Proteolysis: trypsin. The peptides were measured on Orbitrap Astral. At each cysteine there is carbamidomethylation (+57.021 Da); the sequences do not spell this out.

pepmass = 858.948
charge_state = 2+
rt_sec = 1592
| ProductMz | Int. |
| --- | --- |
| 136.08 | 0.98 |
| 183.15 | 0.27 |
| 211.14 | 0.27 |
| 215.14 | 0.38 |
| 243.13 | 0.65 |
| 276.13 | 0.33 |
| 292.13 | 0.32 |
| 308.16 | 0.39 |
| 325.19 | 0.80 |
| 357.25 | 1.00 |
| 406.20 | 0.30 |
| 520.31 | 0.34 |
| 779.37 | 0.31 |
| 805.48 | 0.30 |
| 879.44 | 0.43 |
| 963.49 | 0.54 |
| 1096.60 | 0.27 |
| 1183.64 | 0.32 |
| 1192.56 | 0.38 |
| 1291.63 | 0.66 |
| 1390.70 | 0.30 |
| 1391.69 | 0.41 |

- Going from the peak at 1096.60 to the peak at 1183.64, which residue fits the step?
  Difference 87.04, in line with serine (S) (residue mass 87.03).

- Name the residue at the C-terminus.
  Lysine, symbol K.

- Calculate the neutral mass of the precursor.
  1715.881 Da. Working: subtract the proton mass 1.00728 from the m/z, then multiply by 2.

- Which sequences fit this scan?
  1) LEYQSQYTALYPIK 0.99

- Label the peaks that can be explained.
  357.25 y3
520.31 y4
805.48 y7
1096.60 y9
1183.64 y10
243.13 b2
406.20 b3
215.14 a2
183.15 internal-PI-CO
211.14 internal-PI
292.13 internal-YQ
136.08 immonium Y